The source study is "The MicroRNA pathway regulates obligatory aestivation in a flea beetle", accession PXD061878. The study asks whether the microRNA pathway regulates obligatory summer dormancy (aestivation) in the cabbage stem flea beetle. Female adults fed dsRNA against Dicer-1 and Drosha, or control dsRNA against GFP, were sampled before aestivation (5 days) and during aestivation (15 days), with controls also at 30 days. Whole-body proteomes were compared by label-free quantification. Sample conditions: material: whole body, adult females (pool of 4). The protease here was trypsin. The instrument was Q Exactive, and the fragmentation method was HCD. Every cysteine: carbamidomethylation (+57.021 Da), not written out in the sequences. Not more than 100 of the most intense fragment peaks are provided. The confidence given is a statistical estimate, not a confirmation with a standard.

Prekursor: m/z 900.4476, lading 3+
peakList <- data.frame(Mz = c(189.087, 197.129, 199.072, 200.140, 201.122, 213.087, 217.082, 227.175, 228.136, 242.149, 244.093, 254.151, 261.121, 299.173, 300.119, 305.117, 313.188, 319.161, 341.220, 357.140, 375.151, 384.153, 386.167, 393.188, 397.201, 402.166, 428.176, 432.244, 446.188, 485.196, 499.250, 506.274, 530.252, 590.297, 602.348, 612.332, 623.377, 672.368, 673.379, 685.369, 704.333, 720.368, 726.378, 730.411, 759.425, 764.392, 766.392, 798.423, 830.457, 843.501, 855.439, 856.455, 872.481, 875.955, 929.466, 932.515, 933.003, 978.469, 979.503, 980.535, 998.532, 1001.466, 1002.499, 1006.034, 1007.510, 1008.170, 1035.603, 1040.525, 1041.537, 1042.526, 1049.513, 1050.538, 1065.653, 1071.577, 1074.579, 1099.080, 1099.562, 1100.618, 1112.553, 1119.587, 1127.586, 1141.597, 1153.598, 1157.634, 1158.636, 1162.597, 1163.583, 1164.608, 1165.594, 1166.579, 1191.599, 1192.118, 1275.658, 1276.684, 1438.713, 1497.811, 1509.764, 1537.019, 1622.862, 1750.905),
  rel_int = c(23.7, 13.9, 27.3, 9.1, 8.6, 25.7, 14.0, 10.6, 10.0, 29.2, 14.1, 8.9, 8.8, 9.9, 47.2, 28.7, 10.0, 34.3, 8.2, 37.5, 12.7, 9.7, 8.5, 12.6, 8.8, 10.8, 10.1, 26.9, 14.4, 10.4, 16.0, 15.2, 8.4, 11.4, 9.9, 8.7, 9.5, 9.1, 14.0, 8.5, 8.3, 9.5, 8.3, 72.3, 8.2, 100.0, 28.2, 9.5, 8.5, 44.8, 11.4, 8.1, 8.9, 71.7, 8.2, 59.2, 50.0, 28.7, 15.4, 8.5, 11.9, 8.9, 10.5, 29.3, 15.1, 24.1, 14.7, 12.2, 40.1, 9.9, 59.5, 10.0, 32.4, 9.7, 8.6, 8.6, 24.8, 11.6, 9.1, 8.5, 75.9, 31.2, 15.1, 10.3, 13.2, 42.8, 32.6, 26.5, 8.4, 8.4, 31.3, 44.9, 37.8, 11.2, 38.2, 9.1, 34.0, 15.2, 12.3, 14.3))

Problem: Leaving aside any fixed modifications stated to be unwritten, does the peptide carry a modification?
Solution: No, there is none to report.

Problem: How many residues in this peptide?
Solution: Number of residues: 26.

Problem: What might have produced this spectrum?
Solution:
#1 DTTGAGDAFIGALAYLLANDKDISMR (confidence 99%)

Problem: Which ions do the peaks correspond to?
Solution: y3 = 393.188, y4 = 506.274, y8 = 978.469, y9 = 1049.513, y10 = 1162.597, y11 = 1275.658, y12 = 1438.713, y13 = 1509.764, y14 = 1622.862, y16 = 1750.905, y16++ = 875.955, y17++ = 932.515, y18++ = 1006.034, y19++ = 1041.537, y20++ = 1099.080, y21++ = 1127.586, y23++ = 1191.599, b2 = 217.082, b4 = 375.151, b5 = 446.188, b2-H2O = 199.072, b3-H2O = 300.119, b4-H2O = 357.140, b5-H2O = 428.176, b6-H2O = 485.196, a2 = 189.087, int(IGA) = 242.149, int(AGD) = 244.093, int(LAN) = 299.173, int(GALA) = 313.188

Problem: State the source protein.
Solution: Ribokinase (PSYICH_LOCUS8437, A0A9P0CXW5), residues 246 to 271.

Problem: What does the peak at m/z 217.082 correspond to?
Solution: The peak at m/z 217.082 is assigned to b2, which represents the first 2 residues (DT), charge 1+.

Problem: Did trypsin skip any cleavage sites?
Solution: 1; cleavage was missed after K21.

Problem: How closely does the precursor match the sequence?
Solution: Computed m/z 900.4497, giving -2.3 ppm error.